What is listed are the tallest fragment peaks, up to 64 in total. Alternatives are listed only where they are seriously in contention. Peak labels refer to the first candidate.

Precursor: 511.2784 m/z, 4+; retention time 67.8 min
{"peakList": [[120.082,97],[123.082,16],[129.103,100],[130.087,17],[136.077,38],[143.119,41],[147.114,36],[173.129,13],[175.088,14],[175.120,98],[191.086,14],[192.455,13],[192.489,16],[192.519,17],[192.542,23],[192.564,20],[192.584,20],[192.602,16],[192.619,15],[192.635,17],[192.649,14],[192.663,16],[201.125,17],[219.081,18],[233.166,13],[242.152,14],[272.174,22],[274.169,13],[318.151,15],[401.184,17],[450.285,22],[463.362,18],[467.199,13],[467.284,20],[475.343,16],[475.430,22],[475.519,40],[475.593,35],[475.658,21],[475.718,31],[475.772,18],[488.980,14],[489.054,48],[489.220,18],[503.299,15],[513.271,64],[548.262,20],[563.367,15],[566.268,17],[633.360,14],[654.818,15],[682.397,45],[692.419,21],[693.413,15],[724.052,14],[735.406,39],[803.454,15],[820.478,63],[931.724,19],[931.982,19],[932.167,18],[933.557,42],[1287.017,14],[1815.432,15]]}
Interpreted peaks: 175.120 [y1], 120.082 [F immonium], 820.478 [y6], 933.557 [y7], 450.285 [y3], 692.419 [y5], 548.262 [b5-18], 467.284 [y7^2], 219.081 [b2], 566.268 [b5], 401.184 [b4-18], 563.367 [y4], 318.151 [b3], 803.454 [y6-17], 191.086 [a2]
Leading candidate: M[+15.9949]AVTFIGNSTAIQELFKR
ID confidence: firm
Formula: C91H148N24O27S; Theoretical neutral mass: 2041.0666 Da; Mass error: +8.7 ppm; Intensity explained: 30%; Bonds covered: 9 of 17; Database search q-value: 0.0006; Organism: Homo sapiens

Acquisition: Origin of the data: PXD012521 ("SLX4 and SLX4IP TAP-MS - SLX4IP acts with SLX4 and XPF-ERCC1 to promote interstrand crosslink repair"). The sample was obtained from Homo sapiens. Digestion: trypsin. Fragmentation by HCD; spectra measured on Q Exactive.